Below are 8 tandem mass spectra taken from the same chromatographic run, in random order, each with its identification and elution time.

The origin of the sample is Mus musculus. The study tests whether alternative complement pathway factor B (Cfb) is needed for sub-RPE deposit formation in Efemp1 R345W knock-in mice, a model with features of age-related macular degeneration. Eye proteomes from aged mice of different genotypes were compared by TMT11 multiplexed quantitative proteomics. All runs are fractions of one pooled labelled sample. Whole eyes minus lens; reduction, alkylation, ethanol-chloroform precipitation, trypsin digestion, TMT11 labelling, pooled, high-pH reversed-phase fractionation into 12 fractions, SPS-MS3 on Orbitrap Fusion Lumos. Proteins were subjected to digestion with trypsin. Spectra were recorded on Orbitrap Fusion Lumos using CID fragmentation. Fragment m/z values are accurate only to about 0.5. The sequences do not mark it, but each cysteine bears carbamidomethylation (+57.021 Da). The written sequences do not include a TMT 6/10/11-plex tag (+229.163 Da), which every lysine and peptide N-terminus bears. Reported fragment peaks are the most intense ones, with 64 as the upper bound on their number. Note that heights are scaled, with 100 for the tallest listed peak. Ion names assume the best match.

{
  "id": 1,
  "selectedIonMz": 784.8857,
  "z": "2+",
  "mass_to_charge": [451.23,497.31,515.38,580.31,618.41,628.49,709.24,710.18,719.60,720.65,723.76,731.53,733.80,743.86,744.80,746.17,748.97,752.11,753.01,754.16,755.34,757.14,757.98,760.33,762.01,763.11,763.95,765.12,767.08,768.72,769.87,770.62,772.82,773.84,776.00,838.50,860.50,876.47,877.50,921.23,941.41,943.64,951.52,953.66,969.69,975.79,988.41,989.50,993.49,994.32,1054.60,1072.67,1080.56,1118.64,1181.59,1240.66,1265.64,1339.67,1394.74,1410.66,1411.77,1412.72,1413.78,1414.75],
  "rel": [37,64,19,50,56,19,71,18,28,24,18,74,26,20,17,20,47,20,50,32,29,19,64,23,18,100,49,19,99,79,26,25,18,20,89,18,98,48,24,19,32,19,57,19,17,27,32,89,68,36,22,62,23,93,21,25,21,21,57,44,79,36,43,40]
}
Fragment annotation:
451.23	y3 +FER
580.31	y4 +E
709.24	y5 +E
838.50	y6 +E
951.52	y7 +L
1080.56	y8 +E
1181.59	y9 +T
618.41	b4
731.53	b5 +L
860.50	b6 +E
989.50	b7 +E
1118.64	b8 +E
1265.64	b9 +F
1394.74	b10 +E
776.00	precursor-H2O++
710.18	y5 isotope
Possible identities:
  GTTELEEEFER - very strong
tR = 115.2 min

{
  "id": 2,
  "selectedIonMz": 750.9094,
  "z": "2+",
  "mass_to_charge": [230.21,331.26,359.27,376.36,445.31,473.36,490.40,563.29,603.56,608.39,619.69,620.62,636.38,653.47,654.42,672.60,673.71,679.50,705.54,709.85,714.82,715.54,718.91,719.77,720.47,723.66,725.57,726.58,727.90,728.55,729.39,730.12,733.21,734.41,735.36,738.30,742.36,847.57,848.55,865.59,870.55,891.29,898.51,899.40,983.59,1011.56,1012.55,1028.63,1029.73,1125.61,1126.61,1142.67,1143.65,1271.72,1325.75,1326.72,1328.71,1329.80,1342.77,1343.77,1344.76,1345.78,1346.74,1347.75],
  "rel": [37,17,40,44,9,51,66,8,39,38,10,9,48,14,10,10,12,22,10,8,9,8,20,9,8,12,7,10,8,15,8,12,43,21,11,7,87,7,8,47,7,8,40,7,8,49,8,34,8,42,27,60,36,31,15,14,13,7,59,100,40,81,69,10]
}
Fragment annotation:
376.36	y1 +K
490.40	y2 +N
603.56	y3 +L
865.59	y5 +DF
1028.63	y6 +Y
1142.67	y7 +N
359.27	b1 +E
473.36	b2 +N
636.38	b3 +Y
898.51	b5 +DF
1011.56	b6 +L
1125.61	b7 +N
847.57	y5-H2O
848.55	y5-NH3
331.26	a1
445.31	a2
608.39	a3
870.55	a5
983.59	a6
742.36	precursor-H2O++
899.40	b5 isotope
1012.55	b6 isotope
1029.73	y6 isotope
1126.61	b7 isotope
1143.65	y7 isotope
Possible identities:
  ENYDFLNK - strong
tR = 131.0 min

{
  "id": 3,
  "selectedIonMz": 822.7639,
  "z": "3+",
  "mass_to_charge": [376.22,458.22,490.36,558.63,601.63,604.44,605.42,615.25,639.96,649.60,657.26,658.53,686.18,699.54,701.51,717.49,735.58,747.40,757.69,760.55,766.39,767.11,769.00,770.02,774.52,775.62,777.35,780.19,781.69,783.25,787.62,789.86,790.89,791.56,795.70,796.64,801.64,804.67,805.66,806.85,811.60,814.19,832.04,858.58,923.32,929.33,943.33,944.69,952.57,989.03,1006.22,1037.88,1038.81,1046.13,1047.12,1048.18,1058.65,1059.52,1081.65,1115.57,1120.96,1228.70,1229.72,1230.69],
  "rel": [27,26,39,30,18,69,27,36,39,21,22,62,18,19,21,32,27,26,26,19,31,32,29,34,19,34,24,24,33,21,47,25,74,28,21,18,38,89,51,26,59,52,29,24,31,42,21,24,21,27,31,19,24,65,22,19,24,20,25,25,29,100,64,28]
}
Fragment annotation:
376.22	y1 +K
490.36	y2 +N
604.44	y3 +N
717.49	y4 +L
804.67	y5 +S
858.58	b5
1058.65	b7 +AE
1115.57	b8 +G
1228.70	b9 +I
615.25	b9++
658.53	b10++ +S
775.62	b12++ +SM[+15.9949]
832.04	b13++ +L
989.03	b16++ +SLN
1046.13	b17++ +N
649.60	b10-H2O++
766.39	b12-H2O++
605.42	y3 isotope
805.66	y5 isotope
1229.72	b9 isotope
Possible identities:
  IQEEEAEGISSM[+15.9949]LSLNNK - very strong
tR = 155.3 min

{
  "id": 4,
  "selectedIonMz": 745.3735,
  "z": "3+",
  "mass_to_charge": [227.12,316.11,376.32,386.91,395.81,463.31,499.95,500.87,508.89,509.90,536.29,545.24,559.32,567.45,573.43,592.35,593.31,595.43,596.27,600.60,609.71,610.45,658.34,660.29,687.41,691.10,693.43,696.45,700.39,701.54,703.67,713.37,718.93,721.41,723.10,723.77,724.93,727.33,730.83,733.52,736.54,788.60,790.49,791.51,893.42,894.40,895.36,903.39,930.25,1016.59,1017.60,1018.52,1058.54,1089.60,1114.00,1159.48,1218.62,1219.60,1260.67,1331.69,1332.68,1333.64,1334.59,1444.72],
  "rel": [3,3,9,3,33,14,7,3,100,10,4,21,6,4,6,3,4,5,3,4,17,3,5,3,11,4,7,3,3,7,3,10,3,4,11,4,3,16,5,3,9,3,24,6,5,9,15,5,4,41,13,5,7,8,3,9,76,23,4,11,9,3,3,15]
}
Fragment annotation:
376.32	y1 +K
463.31	y2 +S
592.35	y3 +E
693.43	y4 +T
790.49	y5 +P
395.81	y5++
1016.59	y7 +PE
508.89	y7++
573.43	y8++ +E
1331.69	y10 +DA
559.32	b3 +TEV
687.41	b4 +Q
788.60	b5 +T
903.39	b6 +D
1089.60	b8 +DA
545.24	b8++
1218.62	b9 +E
609.71	b9++
658.34	b10++ +P
1444.72	b11 +E
723.10	b11++
536.29	b8-H2O++
791.51	y5 isotope
1017.60	y7 isotope
1219.60	b9 isotope
1332.68	y10 isotope
Possible identities:
  TEVQTDDAEPEPTESK - very strong
tR = 65.5 min

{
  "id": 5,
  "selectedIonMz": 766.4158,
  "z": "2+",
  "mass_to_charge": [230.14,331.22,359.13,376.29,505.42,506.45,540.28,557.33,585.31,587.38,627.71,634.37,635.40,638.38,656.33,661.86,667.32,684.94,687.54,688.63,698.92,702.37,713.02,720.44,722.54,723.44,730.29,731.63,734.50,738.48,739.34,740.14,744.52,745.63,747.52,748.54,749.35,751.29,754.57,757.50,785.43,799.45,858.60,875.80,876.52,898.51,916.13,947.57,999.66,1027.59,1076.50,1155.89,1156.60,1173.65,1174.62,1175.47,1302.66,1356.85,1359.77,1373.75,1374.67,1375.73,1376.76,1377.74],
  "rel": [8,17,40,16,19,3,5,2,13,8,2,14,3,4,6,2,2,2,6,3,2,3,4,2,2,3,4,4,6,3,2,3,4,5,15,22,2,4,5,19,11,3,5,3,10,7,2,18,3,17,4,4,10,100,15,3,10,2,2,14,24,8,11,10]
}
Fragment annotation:
376.29	y1 +K
505.42	y2 +E
634.37	y3 +E
747.52	y4 +I
876.52	y5 +E
947.57	y6 +A
1173.65	y8 +PE
587.38	y8++
359.13	b1 +E
585.31	b3 +PE
656.33	b4 +A
785.43	b5 +E
898.51	b6 +I
1027.59	b7 +E
1156.60	b8 +E
858.60	y5-H2O
638.38	b4-H2O
331.22	a1
557.33	a3
757.50	precursor-H2O++
506.45	y2 isotope
635.40	y3 isotope
1174.62	y8 isotope
Possible identities:
  EPEAEIEEK - very strong
tR = 78.0 min

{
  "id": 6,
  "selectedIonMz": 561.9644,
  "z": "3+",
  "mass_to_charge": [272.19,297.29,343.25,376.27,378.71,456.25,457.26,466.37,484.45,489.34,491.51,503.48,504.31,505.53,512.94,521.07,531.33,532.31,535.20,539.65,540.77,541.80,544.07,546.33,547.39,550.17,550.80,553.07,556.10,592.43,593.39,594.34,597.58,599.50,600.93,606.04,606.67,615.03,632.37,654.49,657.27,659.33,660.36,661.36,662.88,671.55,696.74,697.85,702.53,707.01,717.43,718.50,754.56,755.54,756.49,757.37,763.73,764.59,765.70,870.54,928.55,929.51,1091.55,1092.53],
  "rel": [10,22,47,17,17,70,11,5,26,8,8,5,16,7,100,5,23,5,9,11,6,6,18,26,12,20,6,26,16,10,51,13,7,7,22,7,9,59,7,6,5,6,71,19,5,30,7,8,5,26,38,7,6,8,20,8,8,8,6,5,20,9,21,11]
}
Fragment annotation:
272.19	y2 +PR
343.25	y3 +A
456.25	y4 +I
593.39	y5 +H
297.29	y5++
756.49	y6 +Y
378.71	y6++
870.54	y7 +N
484.45	y8++ +P
512.94	y9++ +G
531.33	b3 +GPF
660.36	b4 +E
717.43	b5 +G
928.55	b7 +PN
1091.55	b8 +Y
546.33	b8++
615.03	b9++ +H
671.55	b10++ +I
707.01	b11++ +A
755.54	b12++ +P
697.85	b11-H2O++
632.37	a4
556.10	precursor-H2O+++
457.26	y4 isotope
532.31	b3 isotope
594.34	y5 isotope
661.36	b4 isotope
718.50	b5 isotope
757.37	y6 isotope
929.51	b7 isotope
1092.53	b8 isotope
Possible identities:
  GPFEGPNYHIAPR - very strong
tR = 95.9 min

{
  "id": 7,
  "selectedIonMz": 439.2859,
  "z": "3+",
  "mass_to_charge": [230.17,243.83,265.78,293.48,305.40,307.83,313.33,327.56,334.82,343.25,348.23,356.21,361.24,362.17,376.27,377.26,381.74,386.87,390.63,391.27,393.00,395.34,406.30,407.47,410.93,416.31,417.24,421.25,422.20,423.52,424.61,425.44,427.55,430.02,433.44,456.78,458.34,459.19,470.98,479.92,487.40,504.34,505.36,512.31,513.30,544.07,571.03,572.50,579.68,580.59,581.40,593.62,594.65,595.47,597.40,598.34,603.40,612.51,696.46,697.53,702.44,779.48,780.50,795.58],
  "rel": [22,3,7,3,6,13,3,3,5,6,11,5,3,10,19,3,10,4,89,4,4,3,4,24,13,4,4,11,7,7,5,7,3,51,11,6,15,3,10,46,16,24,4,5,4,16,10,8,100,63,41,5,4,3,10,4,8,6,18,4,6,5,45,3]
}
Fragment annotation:
376.27	y1 +K
504.34	y2 +Q
603.40	y3 +V
702.44	y4 +V
430.02	y5++ +R
343.25	b1 +L
458.34	b2 +D
307.83	b3++ +R
470.98	b6++ +VVQ
597.40	b3-NH3
348.23	b4-H2O++
487.40	y6++ or y2-NH3
433.44	precursor-H2O+++
377.26	y1 isotope
459.19	b2 isotope
505.36	y2 isotope
598.34	b3-NH3 isotope
Possible identities:
  LDRVVQK - very strong
tR = 77.8 min

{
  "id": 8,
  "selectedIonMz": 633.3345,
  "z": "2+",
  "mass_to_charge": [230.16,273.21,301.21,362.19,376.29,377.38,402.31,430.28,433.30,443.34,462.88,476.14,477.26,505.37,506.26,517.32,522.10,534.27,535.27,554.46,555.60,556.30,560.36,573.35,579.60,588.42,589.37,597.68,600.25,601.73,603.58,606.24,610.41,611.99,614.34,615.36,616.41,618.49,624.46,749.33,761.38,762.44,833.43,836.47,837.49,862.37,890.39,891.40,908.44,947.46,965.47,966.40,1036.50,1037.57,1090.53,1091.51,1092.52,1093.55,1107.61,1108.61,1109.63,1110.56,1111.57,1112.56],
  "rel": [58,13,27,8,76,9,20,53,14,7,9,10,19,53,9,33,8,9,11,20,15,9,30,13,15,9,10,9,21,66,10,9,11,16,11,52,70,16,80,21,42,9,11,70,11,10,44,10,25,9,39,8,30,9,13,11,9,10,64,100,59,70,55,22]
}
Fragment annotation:
376.29	y1 +K
505.37	y2 +E
749.33	y4 +DE
836.47	y5 +S
965.47	y6 +E
301.21	b1 +A
430.28	b2 +E
517.32	b3 +S
761.38	b5 +DE
890.39	b6 +E
616.41	y3-H2O
947.46	y6-H2O
614.34	b4-H2O
273.21	a1
402.31	a2
862.37	a6
624.46	precursor-H2O++
377.38	y1 isotope
506.26	y2 isotope
762.44	b5 isotope
837.49	y5 isotope
891.40	b6 isotope
966.40	y6 isotope
Possible identities:
  AESDEEK - strong
tR = 18.0 min